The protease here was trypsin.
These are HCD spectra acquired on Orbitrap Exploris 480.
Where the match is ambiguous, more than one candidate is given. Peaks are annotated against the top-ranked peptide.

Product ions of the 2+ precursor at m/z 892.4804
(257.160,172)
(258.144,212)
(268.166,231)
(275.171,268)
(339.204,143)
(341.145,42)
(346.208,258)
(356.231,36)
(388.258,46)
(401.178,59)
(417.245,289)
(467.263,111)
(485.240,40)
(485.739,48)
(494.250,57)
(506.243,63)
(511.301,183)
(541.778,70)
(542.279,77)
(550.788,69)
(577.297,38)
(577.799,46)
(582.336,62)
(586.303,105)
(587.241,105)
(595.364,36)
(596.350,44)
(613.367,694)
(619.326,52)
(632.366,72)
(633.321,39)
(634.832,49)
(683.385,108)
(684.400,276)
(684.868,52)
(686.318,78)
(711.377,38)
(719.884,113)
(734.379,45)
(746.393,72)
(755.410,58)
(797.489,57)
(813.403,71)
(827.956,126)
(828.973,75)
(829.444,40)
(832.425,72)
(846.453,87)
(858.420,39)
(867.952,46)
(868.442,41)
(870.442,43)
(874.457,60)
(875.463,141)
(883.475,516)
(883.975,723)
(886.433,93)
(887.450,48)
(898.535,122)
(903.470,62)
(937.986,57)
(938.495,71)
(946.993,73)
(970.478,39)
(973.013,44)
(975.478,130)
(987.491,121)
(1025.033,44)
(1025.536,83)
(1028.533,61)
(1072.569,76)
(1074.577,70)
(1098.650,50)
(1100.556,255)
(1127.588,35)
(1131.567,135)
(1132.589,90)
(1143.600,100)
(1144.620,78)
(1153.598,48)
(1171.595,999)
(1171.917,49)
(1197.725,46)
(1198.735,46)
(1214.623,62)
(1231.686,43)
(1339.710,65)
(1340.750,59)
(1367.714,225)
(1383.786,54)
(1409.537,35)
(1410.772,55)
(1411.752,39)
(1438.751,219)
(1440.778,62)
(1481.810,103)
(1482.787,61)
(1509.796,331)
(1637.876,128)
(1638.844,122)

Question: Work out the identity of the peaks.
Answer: y2-H2O 257.16 | y2-NH3 258.14 | int APV 268.17 | y2 275.17 | int APVA 339.20 | y3 346.21 | b3 401.18 | y4 417.25 | int PVAAQ 467.26 | b9-H2O++ 485.24 | b9-H2O++ iso1 485.74 | b9++ 494.25 | b10-H2O++ 541.78 | b10-NH3++ 542.28 | b10++ 550.79 | b11-H2O++ 577.30 | b11-NH3++ 577.80 | b11++ 586.30 | b5 587.24 | y6-NH3 596.35 | y6 613.37 | b12++ 634.83 | y14-H2O++ 683.39 | y7 684.40 | b6 686.32 | b14-NH3++ 711.38 | b14++ 719.88 | b15-H2O++ 746.39 | b15++ 755.41 | y8 797.49 | y16++ 827.96 | parent-H2O++ 883.48 | parent-NH3++ 883.98 | b8 886.43 | y9 898.54 | b9 987.49 | a10 1072.57 | y11 1098.65 | b10 1100.56 | a11 1143.60 | b11-H2O 1153.60 | b11 1171.60 | y12 1197.73 | y12 iso1 1198.74 | b13 1367.71 | y14 1383.79 | b14 1438.75 | y15-NH3 1481.81 | b15 1509.80 | b16 1637.88

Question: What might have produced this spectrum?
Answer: ERDGEVSLTLAPVAAQK, probability 99%

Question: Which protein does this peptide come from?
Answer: PEGA domain-containing protein (MXAN_5743, Q1D0E3), residues 266 to 282.

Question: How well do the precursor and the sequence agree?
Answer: Using the theoretical m/z of 892.4811, one obtains an error of -0.7 ppm.